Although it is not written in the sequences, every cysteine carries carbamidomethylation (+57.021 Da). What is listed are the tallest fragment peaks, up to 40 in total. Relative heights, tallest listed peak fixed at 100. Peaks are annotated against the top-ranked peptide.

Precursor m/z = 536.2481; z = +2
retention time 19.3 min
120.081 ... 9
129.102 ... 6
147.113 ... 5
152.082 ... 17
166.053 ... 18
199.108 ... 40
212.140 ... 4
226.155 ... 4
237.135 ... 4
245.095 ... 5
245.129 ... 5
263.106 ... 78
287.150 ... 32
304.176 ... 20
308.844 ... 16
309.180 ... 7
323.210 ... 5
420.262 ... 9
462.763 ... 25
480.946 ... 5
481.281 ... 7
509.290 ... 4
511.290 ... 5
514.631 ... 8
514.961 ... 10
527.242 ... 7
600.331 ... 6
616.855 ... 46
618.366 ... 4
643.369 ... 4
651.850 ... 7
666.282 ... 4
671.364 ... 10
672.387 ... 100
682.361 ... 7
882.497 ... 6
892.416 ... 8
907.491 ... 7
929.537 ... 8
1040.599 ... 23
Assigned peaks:
147.113: y1+ +K
892.416: y8+
666.282: b6+
129.102: y1-H2O+
152.082: a1+
527.242: precursor-H2O++
Best match: (ac)-HSDGNLCVK
Assignment confidence: 0.40
Other candidates: none in contention
Precursor neutral mass: 1070.482 Da

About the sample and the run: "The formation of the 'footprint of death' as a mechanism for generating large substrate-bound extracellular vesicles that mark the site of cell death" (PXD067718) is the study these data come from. Taxonomy: Homo sapiens. The study describes a substrate-bound membranous 'footprint of death' (FOOD) left by retracting apoptotic cells, which vesicularises into large extracellular vesicles. Label-free proteomics compared proteins in FOOD enriched in situ from A431 cells after apoptosis induction with proteins in apoptotic cells. Each sample was separated by gel electrophoresis into 10 bands analysed separately. Conditions of this sample: strain: A431; treatment: BH3-mimetic cocktail (ABT-737 plus S63845); dose: 2.5 µM ABT-737, 0.5 µM S63845. Digest: trypsin. The peptide ions were fragmented by HCD; the mass spectrometer was Orbitrap Eclipse.